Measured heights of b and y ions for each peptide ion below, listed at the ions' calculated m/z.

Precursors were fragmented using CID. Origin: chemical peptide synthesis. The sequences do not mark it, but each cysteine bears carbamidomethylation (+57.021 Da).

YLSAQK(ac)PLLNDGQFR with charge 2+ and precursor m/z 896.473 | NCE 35
322.187 ... 20 [y2];
507.267 ... 60 [y4];
563.282 ... 30 [b5];
615.336 ... 20 [y10²⁺];
622.294 ... 70 [y5];
679.365 ... 50 [y11²⁺];
714.883 ... 30 [y12²⁺];
733.388 ... 230 [b6];
736.337 ... 140 [y6];
758.399 ... 110 [y13²⁺];
814.941 ... 20 [y14²⁺];
830.441 ... 10 [b7];
849.421 ... 80 [y7];
943.525 ... 50 [b8];
962.505 ... 20 [y8];
1056.609 ... 80 [b9];
1059.558 ... 999 [y9];
1170.652 ... 20 [b10];
1229.664 ... 170 [y10];
1285.679 ... 30 [b11];
1357.722 ... 50 [y11];
1428.759 ... 10 [y12];
1470.759 ... 20 [b13];
1515.791 ... 20 [y13];
1617.827 ... 10 [b14]

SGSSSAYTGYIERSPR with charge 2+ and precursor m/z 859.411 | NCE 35
272.172 ... 294 [y2];
359.204 ... 470 [y3];
406.157 ... 118 [b5];
489.262 ... 59 [y8²⁺];
515.305 ... 999 [y4];
539.786 ... 235 [y9²⁺];
621.317 ... 235 [y10²⁺];
640.257 ... 235 [b7];
644.347 ... 118 [y5];
656.836 ... 470 [y11²⁺];
680.312 ... 235 [b13²⁺];
700.352 ... 705 [y12²⁺];
723.828 ... 176 [b14²⁺];
741.305 ... 353 [b8];
743.868 ... 705 [y13²⁺];
757.432 ... 118 [y6];
772.355 ... 176 [b15²⁺];
787.384 ... 353 [y14²⁺];
798.326 ... 294 [b9];
815.895 ... 353 [y15²⁺];
920.495 ... 59 [y7];
961.390 ... 646 [b10];
977.516 ... 353 [y8];
1074.474 ... 118 [b11];
1078.564 ... 235 [y9];
1203.516 ... 353 [b12];
1241.627 ... 118 [y10];
1312.664 ... 118 [y11];
1359.618 ... 529 [b13];
1399.696 ... 59 [y12];
1446.650 ... 470 [b14];
1543.702 ... 235 [b15]

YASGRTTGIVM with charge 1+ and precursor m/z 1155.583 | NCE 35
535.262 ... 215 [b5];
621.328 ... 21 [y6];
636.310 ... 97 [b6];
737.358 ... 64 [b7];
777.429 ... 150 [y7];
794.379 ... 150 [b8];
834.450 ... 129 [y8];
907.463 ... 344 [b9];
921.482 ... 150 [y9];
992.519 ... 64 [y10];
1006.532 ... 999 [b10]

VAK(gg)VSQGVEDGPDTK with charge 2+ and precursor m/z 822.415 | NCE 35
248.160 ... 100 [y2];
413.251 ... 420 [b3];
442.253 ... 10 [b8²⁺];
460.240 ... 60 [y4];
512.319 ... 420 [b4];
517.262 ... 509 [y5];
592.799 ... 20 [b11²⁺];
599.351 ... 100 [b5];
616.294 ... 10 [y12²⁺];
632.289 ... 210 [y6];
727.410 ... 200 [b6];
737.363 ... 589 [y13²⁺];
749.363 ... 20 [b14²⁺];
761.331 ... 320 [y7];
772.881 ... 150 [y14²⁺];
784.431 ... 50 [b7];
860.400 ... 80 [y8];
883.500 ... 210 [b8];
917.421 ... 490 [y9];
1012.542 ... 120 [b9];
1045.480 ... 100 [y10];
1127.569 ... 360 [b10];
1132.512 ... 999 [y11];
1184.591 ... 60 [b11];
1231.580 ... 539 [y12];
1396.670 ... 280 [b13];
1497.718 ... 30 [b14]

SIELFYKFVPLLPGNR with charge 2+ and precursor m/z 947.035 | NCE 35
330.166 ... 30 [b3];
443.250 ... 280 [b4];
556.320 ... 50 [y5];
570.848 ... 20 [y10²⁺];
590.318 ... 40 [b5];
652.380 ... 20 [y11²⁺];
669.404 ... 30 [y6];
725.921 ... 60 [b12²⁺];
753.382 ... 60 [b6];
766.457 ... 999 [y7];
774.447 ... 30 [b13²⁺];
782.456 ... 70 [y13²⁺];
802.958 ... 40 [b14²⁺];
846.977 ... 80 [y14²⁺];
859.979 ... 30 [b15²⁺];
865.525 ... 340 [y8];
881.477 ... 70 [b7];
903.519 ... 30 [y15²⁺];
1012.594 ... 559 [y9];
1028.545 ... 180 [b8];
1127.614 ... 300 [b9];
1140.689 ... 280 [y10];
1224.666 ... 10 [b10];
1303.752 ... 210 [y11];
1337.750 ... 30 [b11];
1450.834 ... 190 [b12];
1718.952 ... 10 [b15]

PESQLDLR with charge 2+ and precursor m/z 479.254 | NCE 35
175.119 ... 40 [y1];
227.103 ... 170 [b2];
288.203 ... 999 [y2];
314.135 ... 50 [b3];
366.206 ... 10 [y6²⁺];
403.230 ... 60 [y3];
430.727 ... 40 [y7²⁺];
442.193 ... 60 [b4];
516.314 ... 60 [y4];
555.277 ... 40 [b5];
644.373 ... 60 [y5];
670.304 ... 729 [b6];
731.405 ... 470 [y6];
783.388 ... 10 [b7];
860.447 ... 70 [y7]

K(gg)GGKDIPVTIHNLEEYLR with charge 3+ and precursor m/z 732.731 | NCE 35
226.137 ... 10 [y3²⁺];
243.145 ... 40 [b4²⁺];
288.203 ... 30 [y2];
300.167 ... 30 [b2];
300.659 ... 10 [b5²⁺];
355.179 ... 40 [y5²⁺];
357.188 ... 70 [b3];
405.727 ... 40 [b7²⁺];
451.266 ... 170 [y3];
455.261 ... 80 [b8²⁺];
468.743 ... 60 [y7²⁺];
485.283 ... 80 [b4];
505.785 ... 170 [b9²⁺];
537.272 ... 829 [y8²⁺];
562.327 ... 190 [b10²⁺];
580.309 ... 200 [y4];
593.814 ... 130 [y9²⁺];
600.310 ... 250 [b5];
630.857 ... 410 [b11²⁺];
644.338 ... 230 [y10²⁺];
687.878 ... 480 [b12²⁺];
709.352 ... 470 [y5];
713.394 ... 699 [b6];
742.399 ... 170 [y12²⁺];
744.420 ... 100 [b13²⁺];
798.941 ... 410 [y13²⁺];
808.941 ... 150 [b14²⁺];
810.447 ... 60 [b7];
822.436 ... 450 [y6];
856.454 ... 160 [y14²⁺];
873.463 ... 160 [b15²⁺];
909.515 ... 240 [b8];
920.502 ... 180 [y15²⁺];
936.479 ... 999 [y7];
949.013 ... 120 [y16²⁺];
954.994 ... 190 [b16²⁺];
977.523 ... 260 [y17²⁺];
1010.563 ... 180 [b9];
1011.536 ... 210 [b17²⁺];
1073.537 ... 719 [y8];
1123.647 ... 440 [b10];
1186.621 ... 100 [y9];
1260.706 ... 20 [b11];
1287.669 ... 120 [y10];
1386.738 ... 20 [y11];
1483.790 ... 30 [y12]

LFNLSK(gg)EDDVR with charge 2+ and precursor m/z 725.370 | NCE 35
261.160 ... 100 [b2];
274.187 ... 649 [y2];
317.146 ... 10 [y5²⁺];
375.203 ... 300 [b3];
389.214 ... 140 [y3];
409.232 ... 20 [b6²⁺];
438.215 ... 20 [y6²⁺];
481.731 ... 90 [y7²⁺];
488.287 ... 110 [b4];
504.241 ... 200 [y4];
531.267 ... 30 [b8²⁺];
538.273 ... 60 [y8²⁺];
575.319 ... 90 [b5];
588.780 ... 70 [b9²⁺];
595.294 ... 789 [y9²⁺];
633.284 ... 480 [y5];
638.314 ... 40 [b10²⁺];
668.828 ... 430 [y10²⁺];
817.457 ... 150 [b6];
875.422 ... 390 [y6];
946.499 ... 130 [b7];
962.454 ... 999 [y7];
1061.526 ... 150 [b8];
1075.538 ... 320 [y8];
1176.553 ... 619 [b9];
1189.581 ... 280 [y9];
1275.622 ... 130 [b10]

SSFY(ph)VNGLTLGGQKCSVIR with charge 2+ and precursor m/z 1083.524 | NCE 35
322.140 ... 10 [b3];
387.271 ... 20 [y3];
474.303 ... 100 [y4];
502.769 ... 10 [y9²⁺];
559.311 ... 30 [y10²⁺];
565.169 ... 100 [b4];
609.835 ... 20 [y11²⁺];
634.334 ... 210 [y5];
664.238 ... 50 [b5];
694.888 ... 40 [y13²⁺];
751.909 ... 150 [y14²⁺];
762.429 ... 170 [y6];
778.281 ... 30 [b6];
801.443 ... 140 [y15²⁺];
835.302 ... 30 [b7];
890.488 ... 90 [y7];
922.958 ... 100 [y16²⁺];
947.509 ... 280 [y8];
948.386 ... 90 [b8];
996.492 ... 100 [y17²⁺];
1004.531 ... 999 [y9];
1040.008 ... 10 [y18²⁺];
1049.434 ... 40 [b9];
1117.615 ... 430 [y10];
1162.518 ... 20 [b10];
1218.662 ... 779 [y11];
1219.539 ... 290 [b11];
1276.561 ... 80 [b12];
1331.746 ... 110 [y12];
1388.768 ... 300 [y13];
1404.620 ... 20 [b13];
1502.811 ... 300 [y14];
1532.714 ... 20 [b14];
1601.879 ... 60 [y15];
1878.846 ... 20 [b17];
1991.977 ... 70 [y17]

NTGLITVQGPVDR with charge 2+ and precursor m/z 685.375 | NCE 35
216.098 ... 60 [b2];
273.119 ... 70 [b3];
290.146 ... 50 [y2];
385.711 ... 10 [y7²⁺];
386.203 ... 200 [b4];
436.235 ... 20 [y8²⁺];
486.267 ... 390 [y4];
492.777 ... 40 [y9²⁺];
499.287 ... 250 [b5];
543.289 ... 999 [y5];
549.319 ... 20 [y10²⁺];
577.830 ... 90 [y11²⁺];
600.335 ... 679 [b6];
628.354 ... 80 [y12²⁺];
671.347 ... 709 [y6];
699.404 ... 90 [b7];
770.416 ... 230 [y7];
827.462 ... 420 [b8];
871.463 ... 879 [y8];
884.484 ... 200 [b9];
984.547 ... 509 [y9];
1080.605 ... 80 [b11];
1097.631 ... 50 [y10];
1154.653 ... 60 [y11];
1195.632 ... 50 [b12]

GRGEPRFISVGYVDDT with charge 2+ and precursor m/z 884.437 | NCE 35
400.194 ... 170 [b4];
550.304 ... 20 [b10²⁺];
578.815 ... 20 [b11²⁺];
653.348 ... 20 [b6];
660.346 ... 40 [b12²⁺];
709.881 ... 20 [b13²⁺];
767.394 ... 999 [b14²⁺];
768.341 ... 200 [y7];
824.908 ... 609 [b15²⁺];
855.373 ... 10 [y8];
855.926 ... 20 [y15²⁺];
1368.679 ... 170 [y12];
1554.743 ... 20 [y14]

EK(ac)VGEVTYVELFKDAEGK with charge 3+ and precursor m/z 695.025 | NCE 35
300.155 ... 20 [b2];
399.224 ... 20 [b3];
519.241 ... 20 [y5];
568.303 ... 20 [y10²⁺];
647.336 ... 10 [y6];
649.835 ... 30 [y11²⁺];
700.359 ... 10 [y12²⁺];
749.893 ... 290 [y13²⁺];
794.404 ... 10 [y7];
814.414 ... 80 [y14²⁺];
842.925 ... 999 [y15²⁺];
892.459 ... 999 [y16²⁺];
940.470 ... 10 [b16²⁺]